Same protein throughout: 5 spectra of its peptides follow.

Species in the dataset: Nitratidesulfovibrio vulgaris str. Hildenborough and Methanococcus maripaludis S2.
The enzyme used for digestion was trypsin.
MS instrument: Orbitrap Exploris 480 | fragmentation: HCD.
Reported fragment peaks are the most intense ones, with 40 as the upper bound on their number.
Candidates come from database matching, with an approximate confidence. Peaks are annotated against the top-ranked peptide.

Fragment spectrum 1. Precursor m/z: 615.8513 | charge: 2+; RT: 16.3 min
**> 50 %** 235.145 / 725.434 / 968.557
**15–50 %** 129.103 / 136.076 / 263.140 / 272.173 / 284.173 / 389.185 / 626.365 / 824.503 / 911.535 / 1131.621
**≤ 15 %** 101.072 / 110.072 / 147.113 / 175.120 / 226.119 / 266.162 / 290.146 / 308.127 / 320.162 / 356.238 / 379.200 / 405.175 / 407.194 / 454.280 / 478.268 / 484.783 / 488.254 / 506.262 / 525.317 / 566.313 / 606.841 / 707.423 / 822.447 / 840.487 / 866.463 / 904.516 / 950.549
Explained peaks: 147.11 [y1], 284.17 [y2], 454.28 [y4], 525.32 [y5], 626.37 [y6], 725.43 [y7], 824.50 [y8], 911.54 [y9], 968.56 [y10], 484.78 [y10^2+], 1131.62 [y11], 566.31 [y11^2+], 263.14 [b2], 320.16 [b3], 407.19 [b4], 506.26 [b5], 129.10 [y1-18], 266.16 [y2-18], 707.42 [y7-18], 950.55 [y10-18], 389.19 [b4-18], 488.25 [b5-18], 235.15 [a2], 379.20 [a4], 478.27 [a5], 606.84 [prec-18^2+], 308.13 [internal-YGS], 110.07 [Imm-H], 136.08 [Imm-Y]
Call: VYGSVVTAGIHK
ID confidence: firm, 99%

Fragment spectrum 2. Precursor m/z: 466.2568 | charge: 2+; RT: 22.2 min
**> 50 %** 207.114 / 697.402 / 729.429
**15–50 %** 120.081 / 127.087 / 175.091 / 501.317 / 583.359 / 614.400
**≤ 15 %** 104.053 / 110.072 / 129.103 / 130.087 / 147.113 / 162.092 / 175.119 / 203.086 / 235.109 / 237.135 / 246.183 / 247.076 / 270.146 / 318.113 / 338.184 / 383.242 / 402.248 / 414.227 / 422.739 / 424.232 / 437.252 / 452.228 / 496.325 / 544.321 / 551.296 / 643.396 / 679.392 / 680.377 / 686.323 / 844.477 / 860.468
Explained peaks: 175.12 [y1], 402.25 [y3], 501.32 [y4], 614.40 [y5], 729.43 [y6], 860.47 [y7], 203.09 [b2], 318.11 [b3], 175.09 [a2], 104.05 [Imm-M]
Call: AMDLVQVR
ID confidence: firm, 99%

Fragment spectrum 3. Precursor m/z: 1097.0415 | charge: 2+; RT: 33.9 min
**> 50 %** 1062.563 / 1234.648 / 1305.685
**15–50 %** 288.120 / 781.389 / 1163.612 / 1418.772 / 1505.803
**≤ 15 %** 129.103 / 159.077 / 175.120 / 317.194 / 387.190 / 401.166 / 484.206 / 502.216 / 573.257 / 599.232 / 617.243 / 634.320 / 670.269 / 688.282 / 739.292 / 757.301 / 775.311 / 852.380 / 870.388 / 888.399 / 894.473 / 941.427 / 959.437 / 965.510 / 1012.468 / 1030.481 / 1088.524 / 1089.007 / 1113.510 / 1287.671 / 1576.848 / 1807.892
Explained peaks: 175.12 [y1], 317.19 [y3], 634.32 [y6], 781.39 [y7], 894.47 [y8], 965.51 [y9], 1062.56 [y10], 1163.61 [y11], 1234.65 [y12], 1305.69 [y13], 1418.77 [y14], 1505.80 [y15], 1576.85 [y16], 159.08 [b2], 288.12 [b3], 387.19 [b4], 502.22 [b5], 617.24 [b6], 688.28 [b7], 775.31 [b8], 888.40 [b9], 959.44 [b10], 1030.48 [b11], 1287.67 [y13-18], 484.21 [b5-18], 599.23 [b6-18], 670.27 [b7-18], 757.30 [b8-18], 870.39 [b9-18], 941.43 [b10-18], 1012.47 [b11-18], 1113.51 [b12-18], 1088.52 [prec-17^2+], 401.17 [internal-GEVD]
Call: TGEVDDASLAATPALFTTDAAR
ID confidence: firm, 99%

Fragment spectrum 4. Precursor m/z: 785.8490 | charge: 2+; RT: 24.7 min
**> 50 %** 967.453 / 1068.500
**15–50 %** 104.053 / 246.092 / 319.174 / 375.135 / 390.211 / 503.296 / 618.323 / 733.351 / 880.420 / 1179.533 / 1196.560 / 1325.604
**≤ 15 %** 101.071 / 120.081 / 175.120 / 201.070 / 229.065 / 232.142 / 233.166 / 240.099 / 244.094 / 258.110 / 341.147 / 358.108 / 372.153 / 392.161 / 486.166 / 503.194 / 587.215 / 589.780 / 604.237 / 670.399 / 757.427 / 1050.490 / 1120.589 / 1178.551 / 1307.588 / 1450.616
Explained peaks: 175.12 [y1], 232.14 [y2], 319.17 [y3], 390.21 [y4], 503.30 [y5], 618.32 [y6], 733.35 [y7], 880.42 [y8], 967.45 [y9], 1068.50 [y10], 1196.56 [y11], 1325.60 [y12], 246.09 [b2], 375.14 [b3], 503.19 [b4], 604.24 [b5], 1050.49 [y10-18], 1178.55 [y11-18], 1179.53 [y11-17], 589.78 [y11-18^2+], 1307.59 [y12-18], 229.07 [b2-17], 358.11 [b3-17], 486.17 [b4-17], 587.22 [b5-17], 240.10 [internal-EQ-18], 244.09 [internal-NE], 258.11 [internal-EQ], 372.15 [internal-NEQ], 101.07 [Imm-Q], 104.05 [Imm-M], 120.08 [Imm-F]
Call: MNEQTSFDDIASGR
ID confidence: firm, 99%

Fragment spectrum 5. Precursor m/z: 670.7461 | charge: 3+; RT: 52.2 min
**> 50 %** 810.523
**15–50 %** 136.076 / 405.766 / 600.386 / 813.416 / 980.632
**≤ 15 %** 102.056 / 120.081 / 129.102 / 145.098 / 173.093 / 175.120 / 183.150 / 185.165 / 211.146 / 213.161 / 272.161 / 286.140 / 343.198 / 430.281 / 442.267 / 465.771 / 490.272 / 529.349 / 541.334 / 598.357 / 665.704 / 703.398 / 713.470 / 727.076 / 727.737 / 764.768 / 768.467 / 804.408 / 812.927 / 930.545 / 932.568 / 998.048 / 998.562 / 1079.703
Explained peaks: 175.12 [y1], 430.28 [y4], 529.35 [y5], 600.39 [y6], 713.47 [y7], 810.52 [y8], 405.77 [y8^2+], 980.63 [y10], 1079.70 [y11], 173.09 [b2], 272.16 [b3], 343.20 [b4], 442.27 [b5], 541.33 [b6], 598.36 [b7], 768.47 [b9], 145.10 [a2], 183.15 [internal-LP-28], 211.15 [internal-LP], 136.08 [Imm-Y]
Call: TAVAVVGLGYVGLPLAVALAR
ID confidence: firm, 99%

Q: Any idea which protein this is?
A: UDP-glucose/GDP-mannose dehydrogenase family protein (DVU_3176, Q725J7, Nitratidesulfovibrio vulgaris).

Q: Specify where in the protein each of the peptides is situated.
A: MNEQTSFDDIASGR (1-14), TAVAVVGLGYVGLPLAVALAR (15-35), TGEVDDASLAATPALFTTDAAR (59-80), VYGSVVTAGIHK (193-204), AMDLVQVR (400-407).

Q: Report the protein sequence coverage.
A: The coverage comes to 77 of 440 residues, or 18%.